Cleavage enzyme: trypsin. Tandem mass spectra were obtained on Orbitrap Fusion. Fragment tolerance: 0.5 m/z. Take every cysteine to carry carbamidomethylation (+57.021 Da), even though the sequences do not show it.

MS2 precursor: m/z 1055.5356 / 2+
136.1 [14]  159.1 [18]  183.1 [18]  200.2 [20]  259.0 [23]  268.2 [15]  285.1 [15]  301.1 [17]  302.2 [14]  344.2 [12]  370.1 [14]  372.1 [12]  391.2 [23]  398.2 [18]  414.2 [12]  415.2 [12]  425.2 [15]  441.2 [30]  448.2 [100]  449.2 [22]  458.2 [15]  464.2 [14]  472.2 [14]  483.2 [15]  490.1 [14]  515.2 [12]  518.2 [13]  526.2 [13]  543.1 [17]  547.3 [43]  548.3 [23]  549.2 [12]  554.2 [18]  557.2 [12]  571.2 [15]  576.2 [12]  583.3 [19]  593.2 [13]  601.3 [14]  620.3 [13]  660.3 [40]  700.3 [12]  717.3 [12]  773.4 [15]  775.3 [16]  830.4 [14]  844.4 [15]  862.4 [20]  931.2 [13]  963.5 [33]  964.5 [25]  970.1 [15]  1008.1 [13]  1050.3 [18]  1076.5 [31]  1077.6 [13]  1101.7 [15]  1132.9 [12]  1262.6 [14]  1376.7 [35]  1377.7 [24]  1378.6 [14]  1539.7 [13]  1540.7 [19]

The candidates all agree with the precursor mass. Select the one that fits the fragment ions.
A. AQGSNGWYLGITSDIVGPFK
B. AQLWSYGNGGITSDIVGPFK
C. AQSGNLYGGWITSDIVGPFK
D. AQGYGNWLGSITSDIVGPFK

C fits best.

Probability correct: 0.99
Fragment annotation:
m/z 136.1: imm. Y
m/z 159.1: imm. W
m/z 183.1: b2-NH3+
m/z 200.2: b2+
m/z 259.0: a3+
m/z 344.2: b4+
m/z 391.2: y3+
m/z 441.2: b5-NH3+
m/z 448.2: y4+
m/z 449.2: y4+ isotope
m/z 458.2: b5+
m/z 547.3: y5+
m/z 554.2: b6-NH3+
m/z 571.2: b6+
m/z 660.3: y6+
m/z 717.3: b7-NH3+
m/z 773.4: b8-H2O+
m/z 775.3: y7+
m/z 830.4: b9-H2O+
m/z 862.4: y8+
m/z 963.5: y9+
m/z 964.5: y9+ isotope
m/z 1076.5: y10+
m/z 1077.6: y10+ isotope
m/z 1262.6: y11+
m/z 1376.7: y13+
m/z 1377.7: y13+ isotope
m/z 1539.7: y14+